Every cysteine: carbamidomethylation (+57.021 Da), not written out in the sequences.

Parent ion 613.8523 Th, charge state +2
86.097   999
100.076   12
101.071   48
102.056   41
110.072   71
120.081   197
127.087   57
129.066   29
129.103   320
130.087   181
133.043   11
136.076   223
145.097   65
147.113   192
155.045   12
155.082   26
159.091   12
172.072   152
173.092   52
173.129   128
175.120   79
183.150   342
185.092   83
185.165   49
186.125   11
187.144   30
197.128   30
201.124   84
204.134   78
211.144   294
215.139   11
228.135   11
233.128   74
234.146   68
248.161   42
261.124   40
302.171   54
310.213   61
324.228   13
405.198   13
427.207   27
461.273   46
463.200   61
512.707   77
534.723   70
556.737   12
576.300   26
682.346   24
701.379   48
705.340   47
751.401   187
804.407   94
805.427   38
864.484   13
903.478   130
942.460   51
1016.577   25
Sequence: LPIVVEDGGISK
Probability: 99%
Runners-up: n/a
Precursor mass error: -1.4 ppm
Marked peaks:
mz,ion
86.097,imm L/I
102.056,imm E
129.103,y1-18
130.087,y1-17
147.113,y1
173.129,int IS-28
183.150,a2
201.124,int IS
211.144,b2
228.135,int GGI
234.146,y2
310.213,int PIV
324.228,b3
461.273,y5
576.300,y6
705.340,y7
804.407,y8
903.478,y9

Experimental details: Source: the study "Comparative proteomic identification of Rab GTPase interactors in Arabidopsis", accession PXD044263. The sample was sourced from Arabidopsis thaliana. Sample conditions: strain: Col-0; material: roots; treatment: naphthyl acetic acid; dose: 5 µM; time: 3 days after treatment (17 days growth); medium: 0.3x Murashige and Skoog, 1% sucrose, liquid; extract: anti-GFP co-immunoprecipitation of crosslinked microsomes. The proteins were cleaved with trypsin. Spectra from Q Exactive.